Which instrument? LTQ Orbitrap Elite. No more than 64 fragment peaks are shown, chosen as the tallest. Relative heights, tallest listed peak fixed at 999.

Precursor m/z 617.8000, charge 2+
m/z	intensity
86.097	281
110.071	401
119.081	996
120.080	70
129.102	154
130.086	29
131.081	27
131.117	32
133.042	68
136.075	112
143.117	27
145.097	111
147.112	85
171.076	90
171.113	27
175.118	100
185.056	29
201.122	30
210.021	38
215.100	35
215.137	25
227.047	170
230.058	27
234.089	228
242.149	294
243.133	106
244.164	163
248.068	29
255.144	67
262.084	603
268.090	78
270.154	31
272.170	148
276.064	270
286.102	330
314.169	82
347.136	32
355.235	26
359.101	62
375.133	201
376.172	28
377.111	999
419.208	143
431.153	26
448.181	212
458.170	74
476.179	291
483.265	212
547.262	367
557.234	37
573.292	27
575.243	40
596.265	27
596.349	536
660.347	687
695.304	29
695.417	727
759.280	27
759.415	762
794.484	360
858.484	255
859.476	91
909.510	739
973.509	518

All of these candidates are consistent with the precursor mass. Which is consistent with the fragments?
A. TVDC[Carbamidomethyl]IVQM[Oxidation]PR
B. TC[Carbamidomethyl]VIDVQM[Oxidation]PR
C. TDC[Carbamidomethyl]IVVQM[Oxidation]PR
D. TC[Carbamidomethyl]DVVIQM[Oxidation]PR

D (TC[Carbamidomethyl]DVVIQM[Oxidation]PR). Matches among the b and y ions: 7 for A, 6 for B, 6 for C and 12 for D.

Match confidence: almost certain, 99%
Peak labels: 86.097 is imm(L/I) | 133.042 is imm(C(cam)) | 175.118 is y1 | 215.100 is internal DV | 234.089 is a2 | 242.149 is internal IQ | 248.068 is internal C[Carbamidomethyl]D-CO | 255.144 is y2-NH3 | 262.084 is b2 | 272.170 is y2 | 276.064 is internal C[Carbamidomethyl]D | 314.169 is internal DVV | 359.101 is b3-H2O | 375.133 is internal C[Carbamidomethyl]DV | 377.111 is b3 | 419.208 is y3 | 448.181 is a4 | 458.170 is b4-H2O | 476.179 is b4 | 483.265 is y4-CH4SO | 547.262 is y4 | 557.234 is b5-H2O | 575.243 is b5 | 596.349 is y5-CH4SO | 660.347 is y5 | 695.417 is y6-CH4SO | 759.415 is y6 | 794.484 is y7-CH4SO | 858.484 is y7 | 859.476 is y7 iso1 | 909.510 is y8-CH4SO | 973.509 is y8